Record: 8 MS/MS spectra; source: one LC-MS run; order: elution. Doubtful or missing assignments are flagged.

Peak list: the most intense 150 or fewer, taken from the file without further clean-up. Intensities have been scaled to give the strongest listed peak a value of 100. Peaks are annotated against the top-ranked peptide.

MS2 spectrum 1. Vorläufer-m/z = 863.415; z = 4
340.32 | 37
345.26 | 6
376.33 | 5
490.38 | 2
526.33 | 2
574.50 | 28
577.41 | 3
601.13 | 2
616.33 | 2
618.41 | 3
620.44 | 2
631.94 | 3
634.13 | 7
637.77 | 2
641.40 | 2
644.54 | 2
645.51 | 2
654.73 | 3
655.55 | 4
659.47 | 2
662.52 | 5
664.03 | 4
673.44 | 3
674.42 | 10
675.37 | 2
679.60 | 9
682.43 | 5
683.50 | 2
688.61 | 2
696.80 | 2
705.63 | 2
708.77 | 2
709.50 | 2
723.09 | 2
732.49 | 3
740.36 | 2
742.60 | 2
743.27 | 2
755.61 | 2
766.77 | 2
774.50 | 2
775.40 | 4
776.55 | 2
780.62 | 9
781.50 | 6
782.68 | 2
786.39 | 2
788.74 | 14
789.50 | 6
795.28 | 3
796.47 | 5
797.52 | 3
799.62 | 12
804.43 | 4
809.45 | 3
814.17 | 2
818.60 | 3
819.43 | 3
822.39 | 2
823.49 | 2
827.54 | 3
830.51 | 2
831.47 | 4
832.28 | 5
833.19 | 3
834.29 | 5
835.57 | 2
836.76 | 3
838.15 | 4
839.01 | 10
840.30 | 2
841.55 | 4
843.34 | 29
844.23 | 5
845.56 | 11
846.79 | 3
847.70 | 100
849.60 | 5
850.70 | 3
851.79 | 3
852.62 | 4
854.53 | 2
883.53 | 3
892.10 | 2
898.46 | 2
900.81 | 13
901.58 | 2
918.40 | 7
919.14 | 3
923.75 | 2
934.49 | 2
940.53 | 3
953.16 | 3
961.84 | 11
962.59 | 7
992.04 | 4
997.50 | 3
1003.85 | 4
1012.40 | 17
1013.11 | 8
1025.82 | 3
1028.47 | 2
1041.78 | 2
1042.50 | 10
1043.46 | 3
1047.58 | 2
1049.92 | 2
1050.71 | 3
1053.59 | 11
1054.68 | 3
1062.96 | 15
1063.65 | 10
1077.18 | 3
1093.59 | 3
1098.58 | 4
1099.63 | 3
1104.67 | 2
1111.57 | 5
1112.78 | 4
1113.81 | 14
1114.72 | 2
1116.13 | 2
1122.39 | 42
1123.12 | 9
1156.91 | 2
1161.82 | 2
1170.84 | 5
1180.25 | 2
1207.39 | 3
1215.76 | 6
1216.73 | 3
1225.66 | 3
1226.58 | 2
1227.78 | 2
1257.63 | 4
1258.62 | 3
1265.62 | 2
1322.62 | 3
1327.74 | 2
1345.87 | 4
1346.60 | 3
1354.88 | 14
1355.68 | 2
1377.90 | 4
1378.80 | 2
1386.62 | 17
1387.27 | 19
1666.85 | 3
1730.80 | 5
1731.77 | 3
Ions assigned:
y3++ 340.32
y1 376.33
y14+++ 574.50
y3 679.60
b4 682.43
b4 13C 683.50
b5 796.47
b5 13C 797.52
b14-H2O++ 799.62
b6 883.53
b7 940.53
y16++ 961.84
b8 997.50
y17++ 1012.40
y18++ 1062.96
y7 1104.67
b9 1111.57
y19++ 1113.81
b10 1225.66
b10 13C 1226.58
b26++ 1386.62
b15 1730.80
b15 13C 1731.77
Rank 1: (tmt)-M(ox)TGFNSGGNNTTTSN(deam)GSPSSNSGRPDFRK(tmt) 95%
Modifications: a TMT 6/10/11-plex tag on the N-terminus, oxidation on M1, deamidation on N15 and a TMT 6/10/11-plex tag on K29; Protein match: Keratin, type I cytoskeletal 13 (Krt13, P08730); Taxon: Mus musculus

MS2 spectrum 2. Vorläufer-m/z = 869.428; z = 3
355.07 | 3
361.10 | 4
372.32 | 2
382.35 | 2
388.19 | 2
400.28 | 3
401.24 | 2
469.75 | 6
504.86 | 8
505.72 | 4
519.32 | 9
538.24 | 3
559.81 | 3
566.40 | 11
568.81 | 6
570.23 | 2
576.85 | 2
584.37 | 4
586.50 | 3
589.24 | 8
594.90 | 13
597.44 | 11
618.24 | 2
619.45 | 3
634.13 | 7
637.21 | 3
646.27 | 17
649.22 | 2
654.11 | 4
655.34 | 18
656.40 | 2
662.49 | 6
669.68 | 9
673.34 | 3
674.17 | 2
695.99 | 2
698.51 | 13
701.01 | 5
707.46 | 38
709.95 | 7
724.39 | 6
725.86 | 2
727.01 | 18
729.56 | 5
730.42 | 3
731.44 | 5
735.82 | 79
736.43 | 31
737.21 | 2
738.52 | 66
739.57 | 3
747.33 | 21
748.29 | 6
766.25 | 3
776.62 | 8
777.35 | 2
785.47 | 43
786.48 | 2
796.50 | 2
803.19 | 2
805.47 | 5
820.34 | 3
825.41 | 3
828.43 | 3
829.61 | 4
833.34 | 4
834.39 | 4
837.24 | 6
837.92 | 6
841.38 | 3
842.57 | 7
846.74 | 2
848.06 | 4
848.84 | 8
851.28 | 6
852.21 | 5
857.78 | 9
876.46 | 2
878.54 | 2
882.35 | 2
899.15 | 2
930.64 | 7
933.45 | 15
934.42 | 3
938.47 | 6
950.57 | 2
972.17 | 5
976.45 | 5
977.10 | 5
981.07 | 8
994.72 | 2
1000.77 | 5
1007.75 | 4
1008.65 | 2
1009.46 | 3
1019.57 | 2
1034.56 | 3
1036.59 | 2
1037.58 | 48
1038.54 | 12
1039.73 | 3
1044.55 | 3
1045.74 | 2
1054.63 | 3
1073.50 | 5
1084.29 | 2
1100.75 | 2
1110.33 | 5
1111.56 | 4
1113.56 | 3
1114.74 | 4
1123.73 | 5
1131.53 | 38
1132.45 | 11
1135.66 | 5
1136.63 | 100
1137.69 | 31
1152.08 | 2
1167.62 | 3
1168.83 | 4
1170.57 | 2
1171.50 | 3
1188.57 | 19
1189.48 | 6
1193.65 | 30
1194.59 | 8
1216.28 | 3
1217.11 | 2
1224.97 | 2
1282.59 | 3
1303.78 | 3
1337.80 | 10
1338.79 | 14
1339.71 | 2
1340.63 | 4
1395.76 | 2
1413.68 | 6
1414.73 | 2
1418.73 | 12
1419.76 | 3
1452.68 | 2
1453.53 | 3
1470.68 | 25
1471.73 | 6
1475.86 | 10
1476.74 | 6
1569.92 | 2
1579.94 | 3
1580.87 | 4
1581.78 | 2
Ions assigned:
b2 388.19
b9++ 519.32
y11++ 566.40
y5 589.24
y12++ 594.90
b11++ 597.44
y6 646.27
b5 655.34
b5 13C 656.40
y14-H2O++ 698.51
y14++ 707.46
y15-H2O++ 727.01
y15++ 735.82
b14++ 738.52
y7 747.33
y7 13C 748.29
y16++ 785.47
y8 876.46
y9 933.45
y9 13C 934.42
b8 938.47
b19++ 981.07
b9-H2O 1019.57
y10 1034.56
b9 1037.58
b9 13C 1038.54
y11-H2O 1113.56
y11 1131.53
y11 13C 1132.45
b10 1136.63
b10 13C 1137.69
y12 1188.57
y12 13C 1189.48
b11 1193.65
b11 13C 1194.59
y14 1413.68
y14 13C 1414.73
b13 1418.73
b13 13C 1419.76
y15 1470.68
y15 13C 1471.73
b14 1475.86
b14 13C 1476.74
Rank 1: (tmt)-TGPP(ox)GP(ox)P(ox)GVVGPQGPTGETGPMGER 70%

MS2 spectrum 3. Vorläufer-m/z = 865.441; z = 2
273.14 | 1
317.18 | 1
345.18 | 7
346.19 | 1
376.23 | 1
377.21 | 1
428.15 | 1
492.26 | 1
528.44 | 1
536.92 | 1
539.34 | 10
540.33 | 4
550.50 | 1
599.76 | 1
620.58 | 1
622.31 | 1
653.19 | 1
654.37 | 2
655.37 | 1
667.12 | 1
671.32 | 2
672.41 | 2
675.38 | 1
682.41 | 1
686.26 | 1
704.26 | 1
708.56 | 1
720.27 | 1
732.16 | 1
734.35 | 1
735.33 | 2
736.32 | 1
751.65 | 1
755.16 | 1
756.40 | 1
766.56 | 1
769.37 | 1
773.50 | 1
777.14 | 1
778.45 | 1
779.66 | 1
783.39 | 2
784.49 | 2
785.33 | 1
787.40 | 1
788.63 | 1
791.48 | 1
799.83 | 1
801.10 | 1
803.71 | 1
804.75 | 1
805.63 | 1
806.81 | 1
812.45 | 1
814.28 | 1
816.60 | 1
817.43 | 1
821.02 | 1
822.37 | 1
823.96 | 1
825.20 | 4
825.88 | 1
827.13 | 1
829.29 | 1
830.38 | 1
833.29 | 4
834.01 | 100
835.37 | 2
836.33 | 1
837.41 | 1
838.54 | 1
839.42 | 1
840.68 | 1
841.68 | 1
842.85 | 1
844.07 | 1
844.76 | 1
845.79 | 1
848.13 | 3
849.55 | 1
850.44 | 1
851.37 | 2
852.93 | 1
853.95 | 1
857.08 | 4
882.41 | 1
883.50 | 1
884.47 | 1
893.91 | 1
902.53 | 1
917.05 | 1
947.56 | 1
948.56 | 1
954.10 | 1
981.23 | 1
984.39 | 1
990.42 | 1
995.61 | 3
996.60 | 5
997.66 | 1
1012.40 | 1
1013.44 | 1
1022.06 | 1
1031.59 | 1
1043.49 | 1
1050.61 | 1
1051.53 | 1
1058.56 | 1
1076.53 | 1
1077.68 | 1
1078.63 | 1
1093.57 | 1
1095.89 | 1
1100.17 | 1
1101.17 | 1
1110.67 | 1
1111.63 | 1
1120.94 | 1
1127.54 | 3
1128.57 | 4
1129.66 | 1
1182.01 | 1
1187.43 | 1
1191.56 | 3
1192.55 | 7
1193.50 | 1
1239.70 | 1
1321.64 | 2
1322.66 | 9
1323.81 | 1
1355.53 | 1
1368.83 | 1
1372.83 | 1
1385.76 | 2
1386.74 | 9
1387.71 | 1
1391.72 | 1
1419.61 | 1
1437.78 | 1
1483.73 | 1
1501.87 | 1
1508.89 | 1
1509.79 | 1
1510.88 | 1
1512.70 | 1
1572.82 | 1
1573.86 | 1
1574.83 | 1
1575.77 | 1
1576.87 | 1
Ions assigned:
b1 345.18
y2 539.34
y2 13C 540.33
b4 735.33
y6 995.61
b8 1191.56
y9 1385.76
Rank 1: (tmt)-N(deam)M(ox)QDLVEDYK(tmt) 70%

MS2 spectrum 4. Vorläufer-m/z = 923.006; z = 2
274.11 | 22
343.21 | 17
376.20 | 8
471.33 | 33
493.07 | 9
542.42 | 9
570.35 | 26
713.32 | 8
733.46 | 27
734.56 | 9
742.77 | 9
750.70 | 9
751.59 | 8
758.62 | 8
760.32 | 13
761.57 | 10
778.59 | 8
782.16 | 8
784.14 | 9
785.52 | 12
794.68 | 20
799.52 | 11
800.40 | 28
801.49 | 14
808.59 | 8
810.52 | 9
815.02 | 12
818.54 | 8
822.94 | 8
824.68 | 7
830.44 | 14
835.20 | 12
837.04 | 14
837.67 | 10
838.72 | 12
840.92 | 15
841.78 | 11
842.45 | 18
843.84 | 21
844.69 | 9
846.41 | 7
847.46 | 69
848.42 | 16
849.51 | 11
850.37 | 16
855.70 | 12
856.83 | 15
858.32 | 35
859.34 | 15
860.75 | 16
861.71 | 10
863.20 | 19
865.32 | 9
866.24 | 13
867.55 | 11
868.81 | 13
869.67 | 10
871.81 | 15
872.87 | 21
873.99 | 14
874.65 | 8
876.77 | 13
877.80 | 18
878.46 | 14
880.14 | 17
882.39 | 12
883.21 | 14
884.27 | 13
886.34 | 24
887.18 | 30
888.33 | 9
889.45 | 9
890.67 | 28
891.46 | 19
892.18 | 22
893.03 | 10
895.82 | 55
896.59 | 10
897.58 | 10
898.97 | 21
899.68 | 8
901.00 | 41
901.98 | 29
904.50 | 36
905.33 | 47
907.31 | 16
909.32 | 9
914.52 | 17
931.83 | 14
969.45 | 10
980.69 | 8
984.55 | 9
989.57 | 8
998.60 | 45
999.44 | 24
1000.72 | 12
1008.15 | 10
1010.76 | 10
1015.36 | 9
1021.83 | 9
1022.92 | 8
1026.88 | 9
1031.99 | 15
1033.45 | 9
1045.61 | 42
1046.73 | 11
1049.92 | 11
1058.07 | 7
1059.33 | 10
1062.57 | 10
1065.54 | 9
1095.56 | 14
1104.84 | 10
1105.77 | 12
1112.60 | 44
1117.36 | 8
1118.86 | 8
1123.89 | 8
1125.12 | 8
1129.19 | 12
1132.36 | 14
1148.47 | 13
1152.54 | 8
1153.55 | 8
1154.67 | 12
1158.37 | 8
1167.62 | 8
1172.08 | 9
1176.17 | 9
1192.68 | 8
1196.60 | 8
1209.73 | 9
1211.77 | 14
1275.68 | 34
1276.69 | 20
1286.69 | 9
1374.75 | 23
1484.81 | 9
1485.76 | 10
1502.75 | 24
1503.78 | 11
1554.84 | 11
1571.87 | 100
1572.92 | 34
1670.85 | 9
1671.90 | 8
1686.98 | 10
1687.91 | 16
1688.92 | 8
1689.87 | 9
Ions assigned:
y2 274.11
b1 343.21
b2 471.33
a3 542.42
b3 570.35
b4 733.46
b4 13C 734.56
y7 800.40
y7 13C 801.49
b5-NH3 830.44
b5 847.46
b5 13C 848.42
y9-H2O 980.69
y9 998.60
y9 13C 999.44
b7 1045.61
b7 13C 1046.73
y10-NH3 1095.56
y10 1112.60
y11 1275.68
y11 13C 1276.69
y12 1374.75
y13-H2O 1484.81
y13-NH3 1485.76
y13 1502.75
y13 13C 1503.78
b12-NH3 1554.84
b12 1571.87
b12 13C 1572.92
b13 1670.85
b13 13C 1671.90
Rank 1: (tmt)-IQVYNPTPNSLDVR 99%
Modifications: a TMT 6/10/11-plex tag on the N-terminus; Protein match: Collagen alpha-1(XII) chain (Col12a1, Q60847); Taxon: Mus musculus

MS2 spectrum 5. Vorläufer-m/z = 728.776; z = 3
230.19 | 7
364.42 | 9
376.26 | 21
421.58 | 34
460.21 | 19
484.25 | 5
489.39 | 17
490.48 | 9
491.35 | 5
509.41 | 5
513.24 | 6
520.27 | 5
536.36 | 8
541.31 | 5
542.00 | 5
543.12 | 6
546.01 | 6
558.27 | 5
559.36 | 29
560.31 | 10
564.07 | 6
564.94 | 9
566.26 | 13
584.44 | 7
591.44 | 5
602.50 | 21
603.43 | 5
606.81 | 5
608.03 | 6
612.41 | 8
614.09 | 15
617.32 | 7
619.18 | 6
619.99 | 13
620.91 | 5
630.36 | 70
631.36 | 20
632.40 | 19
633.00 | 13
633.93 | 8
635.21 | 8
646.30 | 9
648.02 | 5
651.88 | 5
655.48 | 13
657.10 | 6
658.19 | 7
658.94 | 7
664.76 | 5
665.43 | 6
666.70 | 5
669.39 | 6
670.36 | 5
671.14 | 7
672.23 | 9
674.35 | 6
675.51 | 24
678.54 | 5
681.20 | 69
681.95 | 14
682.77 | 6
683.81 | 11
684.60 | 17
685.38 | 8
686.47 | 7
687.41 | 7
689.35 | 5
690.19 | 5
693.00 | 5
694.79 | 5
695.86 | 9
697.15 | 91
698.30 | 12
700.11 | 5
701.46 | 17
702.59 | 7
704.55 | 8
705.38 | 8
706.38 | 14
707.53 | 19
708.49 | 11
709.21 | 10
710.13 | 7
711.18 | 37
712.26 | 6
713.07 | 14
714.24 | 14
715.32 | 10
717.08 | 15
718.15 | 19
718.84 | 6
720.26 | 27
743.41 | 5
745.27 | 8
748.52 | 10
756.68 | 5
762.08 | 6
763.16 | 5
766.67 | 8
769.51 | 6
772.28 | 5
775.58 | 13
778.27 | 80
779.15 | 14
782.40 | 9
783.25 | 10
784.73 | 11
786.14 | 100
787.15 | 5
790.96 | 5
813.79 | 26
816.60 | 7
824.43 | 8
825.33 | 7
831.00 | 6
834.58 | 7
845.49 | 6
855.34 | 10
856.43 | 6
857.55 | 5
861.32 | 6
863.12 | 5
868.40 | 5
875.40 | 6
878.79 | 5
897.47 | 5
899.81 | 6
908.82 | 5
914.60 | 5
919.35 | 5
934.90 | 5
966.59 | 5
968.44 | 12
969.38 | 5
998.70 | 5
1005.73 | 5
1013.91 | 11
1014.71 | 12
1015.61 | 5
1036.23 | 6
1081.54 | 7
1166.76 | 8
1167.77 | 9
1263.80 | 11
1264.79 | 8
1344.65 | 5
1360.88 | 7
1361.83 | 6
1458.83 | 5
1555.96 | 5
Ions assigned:
y1 376.26
y5++ 421.58
b2 460.21
b3 559.36
b3 13C 560.31
b4-H2O 612.41
b4 630.36
b4 13C 631.36
y10++ 681.20
b12-H2O++ 713.07
y12++ 778.27
y13++ 813.79
b6 824.43
y14++ 863.12
y8 1166.76
y9 1263.80
y9 13C 1264.79
y10 1360.88
y10 13C 1361.83
Rank 1: (tmt)-TEVAPPPPPVEVPIRK(tmt) 98%
Modifications: a TMT 6/10/11-plex tag on the N-terminus and a TMT 6/10/11-plex tag on K16; Protein match: Chromodomain-helicase-DNA-binding protein 4 (Chd4, Q6PDQ2); Taxon: Mus musculus

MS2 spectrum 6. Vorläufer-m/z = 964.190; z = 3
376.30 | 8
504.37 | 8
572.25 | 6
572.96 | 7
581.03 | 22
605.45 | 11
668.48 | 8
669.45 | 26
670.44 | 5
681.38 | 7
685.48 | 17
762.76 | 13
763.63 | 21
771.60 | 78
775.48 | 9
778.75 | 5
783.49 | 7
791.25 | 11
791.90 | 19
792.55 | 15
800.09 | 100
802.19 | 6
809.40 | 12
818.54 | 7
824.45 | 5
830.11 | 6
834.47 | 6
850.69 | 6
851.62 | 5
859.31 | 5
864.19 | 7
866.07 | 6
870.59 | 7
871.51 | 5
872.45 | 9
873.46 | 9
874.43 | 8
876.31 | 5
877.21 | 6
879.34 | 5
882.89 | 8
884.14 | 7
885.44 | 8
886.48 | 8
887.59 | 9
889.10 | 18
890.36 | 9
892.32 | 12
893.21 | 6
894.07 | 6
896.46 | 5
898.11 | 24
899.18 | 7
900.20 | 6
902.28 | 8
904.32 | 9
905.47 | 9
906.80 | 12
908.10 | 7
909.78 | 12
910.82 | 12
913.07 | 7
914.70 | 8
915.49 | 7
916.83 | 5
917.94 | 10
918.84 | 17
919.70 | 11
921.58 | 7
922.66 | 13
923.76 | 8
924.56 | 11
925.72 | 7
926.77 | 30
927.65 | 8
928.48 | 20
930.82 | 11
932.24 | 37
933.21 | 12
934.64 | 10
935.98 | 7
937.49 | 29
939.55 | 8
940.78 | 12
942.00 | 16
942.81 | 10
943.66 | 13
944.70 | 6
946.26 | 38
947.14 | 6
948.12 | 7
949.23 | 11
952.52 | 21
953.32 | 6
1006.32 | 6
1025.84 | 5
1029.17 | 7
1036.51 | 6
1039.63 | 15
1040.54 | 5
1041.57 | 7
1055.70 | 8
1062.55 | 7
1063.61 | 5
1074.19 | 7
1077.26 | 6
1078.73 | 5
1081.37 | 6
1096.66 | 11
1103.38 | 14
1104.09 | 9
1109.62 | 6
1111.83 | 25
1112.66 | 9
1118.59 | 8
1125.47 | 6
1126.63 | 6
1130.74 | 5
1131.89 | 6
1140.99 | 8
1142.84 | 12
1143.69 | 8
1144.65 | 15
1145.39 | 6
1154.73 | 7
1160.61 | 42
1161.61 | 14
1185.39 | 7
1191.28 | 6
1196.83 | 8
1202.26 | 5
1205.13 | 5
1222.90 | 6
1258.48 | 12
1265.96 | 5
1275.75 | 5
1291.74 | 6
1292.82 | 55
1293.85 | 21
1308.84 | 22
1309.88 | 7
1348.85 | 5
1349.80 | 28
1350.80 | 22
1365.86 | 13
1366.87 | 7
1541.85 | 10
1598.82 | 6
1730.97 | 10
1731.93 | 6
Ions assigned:
y1 376.30
y3 504.37
b4 572.25
y10++ 581.03
y4 605.45
b5 685.48
y14++ 771.60
y6 775.48
y15++ 800.09
b17++ 866.07
y17++ 898.11
b18++ 922.66
a8 924.56
y18++ 926.77
b8-H2O 934.64
b19-H2O++ 942.00
b8 952.52
b9 1039.63
b9 13C 1040.54
b10 1096.66
y22++ 1104.09
y10 1160.61
y10 13C 1161.61
b26++ 1258.48
b12 1292.82
b12 13C 1293.85
b13 1349.80
b13 13C 1350.80
y14 1541.85
y15 1598.82
b17 1730.97
b17 13C 1731.93
Rank 1: (tmt)-GEVGLPGLSGPVGPP(ox)GNP(ox)GTNGLTGAK(tmt) 65%

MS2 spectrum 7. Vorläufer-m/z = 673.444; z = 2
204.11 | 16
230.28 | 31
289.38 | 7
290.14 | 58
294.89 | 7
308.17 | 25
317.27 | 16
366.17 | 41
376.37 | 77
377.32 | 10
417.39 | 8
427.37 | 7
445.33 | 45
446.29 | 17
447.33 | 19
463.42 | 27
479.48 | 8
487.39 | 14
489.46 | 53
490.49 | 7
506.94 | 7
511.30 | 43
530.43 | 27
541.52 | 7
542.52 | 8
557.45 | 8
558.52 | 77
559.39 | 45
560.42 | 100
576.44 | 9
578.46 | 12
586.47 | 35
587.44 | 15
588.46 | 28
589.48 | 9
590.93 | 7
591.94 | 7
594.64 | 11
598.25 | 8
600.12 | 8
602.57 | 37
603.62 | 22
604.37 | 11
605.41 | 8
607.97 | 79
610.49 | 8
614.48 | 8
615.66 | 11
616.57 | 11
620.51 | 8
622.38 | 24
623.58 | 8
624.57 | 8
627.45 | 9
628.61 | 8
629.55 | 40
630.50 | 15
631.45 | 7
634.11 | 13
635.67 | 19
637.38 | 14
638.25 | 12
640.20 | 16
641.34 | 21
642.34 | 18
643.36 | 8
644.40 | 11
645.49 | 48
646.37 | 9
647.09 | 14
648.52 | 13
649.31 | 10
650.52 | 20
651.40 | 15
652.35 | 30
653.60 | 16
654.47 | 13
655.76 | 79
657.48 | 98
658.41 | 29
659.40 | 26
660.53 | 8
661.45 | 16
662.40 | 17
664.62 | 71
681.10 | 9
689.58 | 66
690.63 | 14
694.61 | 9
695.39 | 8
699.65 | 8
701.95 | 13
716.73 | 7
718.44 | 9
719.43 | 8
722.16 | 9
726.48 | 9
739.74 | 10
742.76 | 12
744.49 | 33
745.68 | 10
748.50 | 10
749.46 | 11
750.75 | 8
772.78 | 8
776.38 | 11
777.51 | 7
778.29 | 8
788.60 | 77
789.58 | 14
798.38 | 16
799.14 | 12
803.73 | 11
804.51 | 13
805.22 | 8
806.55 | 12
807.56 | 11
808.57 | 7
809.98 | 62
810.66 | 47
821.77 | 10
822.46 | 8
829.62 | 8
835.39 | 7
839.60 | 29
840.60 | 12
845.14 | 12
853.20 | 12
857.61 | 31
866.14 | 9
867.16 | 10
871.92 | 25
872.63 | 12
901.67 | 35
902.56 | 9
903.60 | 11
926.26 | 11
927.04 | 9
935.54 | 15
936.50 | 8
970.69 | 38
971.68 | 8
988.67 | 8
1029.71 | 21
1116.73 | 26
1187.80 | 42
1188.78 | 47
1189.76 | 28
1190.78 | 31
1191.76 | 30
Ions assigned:
a1 289.38
b1 317.27
y1 376.37
y1 13C 377.32
a2 417.39
b2-H2O 427.37
b2 445.33
b2 13C 446.29
y2 489.46
y2 13C 490.49
a3 530.43
b3-NH3 541.52
b3 558.52
y3 602.57
b4 657.48
b4 13C 658.41
precursor-H2O++ 664.62
y4 689.58
y4 13C 690.63
b5-H2O 726.48
b5 744.49
b5 13C 745.68
y5 788.60
y5 13C 789.58
a6 829.62
b6-H2O 839.60
b6 857.61
y6 901.67
y6 13C 902.56
b7 970.69
b7 13C 971.68
y7 1029.71
Rank 1: (tmt)-SQIVSLLK(tmt) 99%
Modifications: a TMT 6/10/11-plex tag on the N-terminus and a TMT 6/10/11-plex tag on K8; Protein match: Collagen alpha-3(VI) chain (Col6a3, E9PWQ3); Taxon: Mus musculus

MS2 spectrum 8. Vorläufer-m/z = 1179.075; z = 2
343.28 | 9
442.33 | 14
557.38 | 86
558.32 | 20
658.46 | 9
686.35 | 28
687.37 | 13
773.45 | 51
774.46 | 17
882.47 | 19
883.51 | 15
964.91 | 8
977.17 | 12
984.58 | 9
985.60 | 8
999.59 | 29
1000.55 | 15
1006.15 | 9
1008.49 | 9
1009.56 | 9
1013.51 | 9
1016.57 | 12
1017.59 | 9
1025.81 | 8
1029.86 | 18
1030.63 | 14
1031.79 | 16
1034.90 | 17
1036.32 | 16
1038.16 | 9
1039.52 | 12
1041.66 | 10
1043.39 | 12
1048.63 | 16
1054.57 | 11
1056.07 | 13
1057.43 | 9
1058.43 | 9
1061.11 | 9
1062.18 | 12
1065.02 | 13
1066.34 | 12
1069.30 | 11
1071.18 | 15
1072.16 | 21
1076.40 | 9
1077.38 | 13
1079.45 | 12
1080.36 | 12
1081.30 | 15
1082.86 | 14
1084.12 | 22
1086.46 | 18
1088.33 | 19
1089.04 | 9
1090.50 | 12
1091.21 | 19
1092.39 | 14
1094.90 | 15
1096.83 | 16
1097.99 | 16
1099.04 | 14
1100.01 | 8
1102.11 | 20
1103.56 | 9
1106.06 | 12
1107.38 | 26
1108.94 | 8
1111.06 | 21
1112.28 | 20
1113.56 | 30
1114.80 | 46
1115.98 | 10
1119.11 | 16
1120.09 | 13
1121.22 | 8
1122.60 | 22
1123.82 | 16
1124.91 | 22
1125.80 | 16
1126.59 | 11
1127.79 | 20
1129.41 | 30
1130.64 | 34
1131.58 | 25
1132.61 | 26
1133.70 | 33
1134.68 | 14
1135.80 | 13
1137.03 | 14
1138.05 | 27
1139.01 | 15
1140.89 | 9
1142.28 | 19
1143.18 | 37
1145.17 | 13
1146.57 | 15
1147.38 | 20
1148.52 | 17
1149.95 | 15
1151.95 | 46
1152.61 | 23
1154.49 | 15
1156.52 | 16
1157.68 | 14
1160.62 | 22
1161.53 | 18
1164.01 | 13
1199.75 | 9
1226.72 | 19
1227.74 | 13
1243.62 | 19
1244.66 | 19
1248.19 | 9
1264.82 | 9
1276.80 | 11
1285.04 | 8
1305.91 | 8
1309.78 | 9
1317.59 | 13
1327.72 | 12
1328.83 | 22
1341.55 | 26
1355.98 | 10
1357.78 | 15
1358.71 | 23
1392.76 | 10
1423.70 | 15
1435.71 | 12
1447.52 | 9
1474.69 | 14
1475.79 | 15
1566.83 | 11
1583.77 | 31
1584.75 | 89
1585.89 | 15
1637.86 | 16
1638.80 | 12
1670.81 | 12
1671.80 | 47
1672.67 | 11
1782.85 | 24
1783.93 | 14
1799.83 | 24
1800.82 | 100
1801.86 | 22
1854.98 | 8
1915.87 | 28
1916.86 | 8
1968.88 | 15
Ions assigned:
b1 343.28
b2 442.33
b3 557.38
b3 13C 558.32
a4 658.46
b4 686.35
b4 13C 687.37
b5 773.45
b5 13C 774.46
b7 999.59
b7 13C 1000.55
b8 1113.56
b9 1226.72
b9 13C 1227.74
y10 1244.66
b10 1327.72
y11 1358.71
b11 1474.69
b11 13C 1475.79
y13 1584.75
y13 13C 1585.89
b12 1637.86
b12 13C 1638.80
y14 1671.80
y14 13C 1672.67
y15-H2O 1782.85
y15-H2O 13C 1783.93
y15 1800.82
y15 13C 1801.86
y16 1915.87
y16 13C 1916.86
b15 1968.88
Rank 1: (tmt)-LVDESPENLTFYSEN(deam)VDR 90%; alternatively (tmt)-LVDESPEN(deam)LTFYSENVDR 5%
The fragments leave the site open.
Modifications: a TMT 6/10/11-plex tag on the N-terminus and deamidation on N15; Protein match: Odorant-binding protein 1a (Obp1a, Q9D3H2); Taxon: Mus musculus

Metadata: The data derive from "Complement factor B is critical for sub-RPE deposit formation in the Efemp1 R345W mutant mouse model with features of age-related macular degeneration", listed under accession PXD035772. Source species: Mus musculus. Enzyme: trypsin. Acquisition: CID on Orbitrap Fusion Lumos. MS2 resolution: low (0.5 m/z tolerance).